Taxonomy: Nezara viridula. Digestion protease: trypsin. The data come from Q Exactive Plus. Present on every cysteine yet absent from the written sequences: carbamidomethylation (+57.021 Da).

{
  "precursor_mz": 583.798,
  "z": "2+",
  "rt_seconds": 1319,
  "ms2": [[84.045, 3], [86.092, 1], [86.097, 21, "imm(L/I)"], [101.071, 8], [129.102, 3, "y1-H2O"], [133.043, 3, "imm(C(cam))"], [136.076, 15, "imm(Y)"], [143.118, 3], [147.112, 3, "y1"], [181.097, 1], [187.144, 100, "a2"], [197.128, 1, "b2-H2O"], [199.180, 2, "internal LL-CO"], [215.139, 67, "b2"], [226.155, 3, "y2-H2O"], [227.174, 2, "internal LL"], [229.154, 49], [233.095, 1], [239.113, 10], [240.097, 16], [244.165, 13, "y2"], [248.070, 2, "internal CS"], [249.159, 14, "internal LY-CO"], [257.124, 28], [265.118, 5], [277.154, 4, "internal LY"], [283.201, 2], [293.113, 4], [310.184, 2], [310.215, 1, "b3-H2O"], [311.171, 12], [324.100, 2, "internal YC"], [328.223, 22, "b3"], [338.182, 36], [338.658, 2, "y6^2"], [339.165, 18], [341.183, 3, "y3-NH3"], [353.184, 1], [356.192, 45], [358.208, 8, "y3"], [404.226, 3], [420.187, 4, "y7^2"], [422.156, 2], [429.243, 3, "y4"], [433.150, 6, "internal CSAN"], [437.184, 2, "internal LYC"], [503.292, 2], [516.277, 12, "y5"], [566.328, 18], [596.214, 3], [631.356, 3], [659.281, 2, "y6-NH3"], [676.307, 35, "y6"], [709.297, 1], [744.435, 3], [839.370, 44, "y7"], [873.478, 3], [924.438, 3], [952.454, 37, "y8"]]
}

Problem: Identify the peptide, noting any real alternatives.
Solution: TLLYCSANPK, 0.99

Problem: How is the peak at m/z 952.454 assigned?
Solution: The peak at m/z 952.454 is the ion y8, which here means the last 8 residues (LYCSANPK), charge 1+.

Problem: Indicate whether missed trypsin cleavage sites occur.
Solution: It has none.